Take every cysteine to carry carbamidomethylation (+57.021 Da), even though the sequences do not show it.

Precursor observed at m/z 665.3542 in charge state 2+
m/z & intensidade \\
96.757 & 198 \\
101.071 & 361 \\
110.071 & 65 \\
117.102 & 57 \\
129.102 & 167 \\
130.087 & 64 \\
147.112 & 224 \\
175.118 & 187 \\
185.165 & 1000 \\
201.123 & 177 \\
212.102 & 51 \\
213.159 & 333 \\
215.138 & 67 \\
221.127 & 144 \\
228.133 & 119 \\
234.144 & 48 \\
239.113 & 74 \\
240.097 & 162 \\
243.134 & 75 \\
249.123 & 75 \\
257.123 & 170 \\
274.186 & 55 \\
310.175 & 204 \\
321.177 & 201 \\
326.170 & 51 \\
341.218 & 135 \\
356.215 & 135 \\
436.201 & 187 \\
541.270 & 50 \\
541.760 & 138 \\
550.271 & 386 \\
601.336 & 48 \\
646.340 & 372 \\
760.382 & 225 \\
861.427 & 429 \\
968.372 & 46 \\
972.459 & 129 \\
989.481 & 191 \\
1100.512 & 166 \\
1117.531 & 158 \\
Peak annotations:
147.112	y1
234.144	y2
321.177	y3
436.201	y4
646.340	y6
760.382	y7
861.427	y8
989.481	y9
213.159	b2
341.218	b3
129.102	y1-H2O
130.087	y1-NH3
972.459	y9-NH3
1100.512	y10-NH3
550.271	y10-H2O^2
185.165	a2
212.102	int NP
228.133	int VQ
257.123	int QQ
326.170	int PID
101.071	immonium Q
Likeliest peptide: IVQQTNPIDSSK - 99%
Mods: none; Calculated monoisotopic mass: 1328.6936 Da; Share of listed intensity explained: 70%; Bond coverage: 9 of 11; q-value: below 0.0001; Observed mass: 1328.694 Da; Residues whose order the peaks leave open: I1-V2, P7-I8

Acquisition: The sample comes from Trichoplax sp. H2. Recorded for this sample: material: whole animals. Proteolysis was carried out with trypsin. The instrument was Q Exactive, and the fragmentation method was HCD.